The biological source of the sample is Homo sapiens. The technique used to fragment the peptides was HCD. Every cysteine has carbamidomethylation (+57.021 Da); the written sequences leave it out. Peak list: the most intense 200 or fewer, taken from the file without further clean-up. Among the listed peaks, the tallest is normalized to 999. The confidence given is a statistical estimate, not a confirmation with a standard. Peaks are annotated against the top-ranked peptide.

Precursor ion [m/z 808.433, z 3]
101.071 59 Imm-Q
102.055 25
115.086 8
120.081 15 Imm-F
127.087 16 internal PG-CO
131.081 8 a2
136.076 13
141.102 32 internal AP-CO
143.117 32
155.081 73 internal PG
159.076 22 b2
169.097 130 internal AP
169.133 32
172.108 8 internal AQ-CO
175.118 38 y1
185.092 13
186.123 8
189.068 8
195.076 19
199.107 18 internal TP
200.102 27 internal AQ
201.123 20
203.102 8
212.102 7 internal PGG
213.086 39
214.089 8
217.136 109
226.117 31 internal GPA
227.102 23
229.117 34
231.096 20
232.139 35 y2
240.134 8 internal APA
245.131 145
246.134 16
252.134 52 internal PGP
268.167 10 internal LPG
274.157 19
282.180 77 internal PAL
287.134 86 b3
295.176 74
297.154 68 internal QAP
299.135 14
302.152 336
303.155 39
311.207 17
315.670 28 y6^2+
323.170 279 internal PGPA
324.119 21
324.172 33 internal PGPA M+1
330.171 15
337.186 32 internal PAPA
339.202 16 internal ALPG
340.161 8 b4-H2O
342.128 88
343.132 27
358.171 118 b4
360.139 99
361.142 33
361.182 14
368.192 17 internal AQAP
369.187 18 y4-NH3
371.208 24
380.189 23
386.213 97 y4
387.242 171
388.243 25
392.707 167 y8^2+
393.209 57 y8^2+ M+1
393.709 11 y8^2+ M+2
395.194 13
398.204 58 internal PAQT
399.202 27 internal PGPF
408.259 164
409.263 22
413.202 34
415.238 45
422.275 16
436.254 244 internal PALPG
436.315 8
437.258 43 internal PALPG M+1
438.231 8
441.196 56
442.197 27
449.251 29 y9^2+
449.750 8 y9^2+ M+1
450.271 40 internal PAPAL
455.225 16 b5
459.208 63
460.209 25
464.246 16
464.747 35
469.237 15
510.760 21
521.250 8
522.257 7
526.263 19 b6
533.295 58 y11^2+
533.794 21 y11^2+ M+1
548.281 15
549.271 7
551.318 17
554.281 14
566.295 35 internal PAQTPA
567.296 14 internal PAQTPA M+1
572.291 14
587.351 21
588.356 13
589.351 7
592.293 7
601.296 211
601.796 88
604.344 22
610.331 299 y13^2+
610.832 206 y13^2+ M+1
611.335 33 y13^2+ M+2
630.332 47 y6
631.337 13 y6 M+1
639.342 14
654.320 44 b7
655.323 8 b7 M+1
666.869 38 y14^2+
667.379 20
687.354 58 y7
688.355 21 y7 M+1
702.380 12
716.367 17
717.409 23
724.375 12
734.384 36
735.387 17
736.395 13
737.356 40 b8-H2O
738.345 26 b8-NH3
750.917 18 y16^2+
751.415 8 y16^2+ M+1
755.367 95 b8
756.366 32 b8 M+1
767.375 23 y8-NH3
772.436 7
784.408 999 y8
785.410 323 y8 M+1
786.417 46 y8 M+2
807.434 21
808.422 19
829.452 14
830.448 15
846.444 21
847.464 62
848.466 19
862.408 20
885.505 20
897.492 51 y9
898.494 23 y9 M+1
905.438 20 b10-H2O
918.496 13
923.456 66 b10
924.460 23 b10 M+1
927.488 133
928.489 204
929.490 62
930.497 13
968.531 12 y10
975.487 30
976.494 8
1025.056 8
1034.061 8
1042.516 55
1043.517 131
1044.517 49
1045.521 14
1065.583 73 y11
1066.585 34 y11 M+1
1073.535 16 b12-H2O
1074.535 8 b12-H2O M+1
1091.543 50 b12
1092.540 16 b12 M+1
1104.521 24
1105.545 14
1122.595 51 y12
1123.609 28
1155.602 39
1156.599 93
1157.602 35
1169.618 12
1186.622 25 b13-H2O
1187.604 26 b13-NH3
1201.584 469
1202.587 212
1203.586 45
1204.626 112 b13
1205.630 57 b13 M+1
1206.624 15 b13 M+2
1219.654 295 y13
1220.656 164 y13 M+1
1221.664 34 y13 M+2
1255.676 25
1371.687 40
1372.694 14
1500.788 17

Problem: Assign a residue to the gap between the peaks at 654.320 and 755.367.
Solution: The separation is 101.047, consistent with threonine (T) at residue mass 101.048.

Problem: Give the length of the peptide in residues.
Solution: Residues: 26.

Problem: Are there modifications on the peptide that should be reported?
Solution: No, there is none to report.

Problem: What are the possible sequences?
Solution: SAQAPAQTPAPALPGPALPGPFPGGR
Est. probability: 0.99

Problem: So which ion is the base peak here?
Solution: Peak at m/z 784.408, assigned y8: the last 8 residues (PGPFPGGR), charge 1+.

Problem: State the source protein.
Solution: Eukaryotic translation initiation factor 3 subunit F (EIF3F, O00303), residues 65 to 90.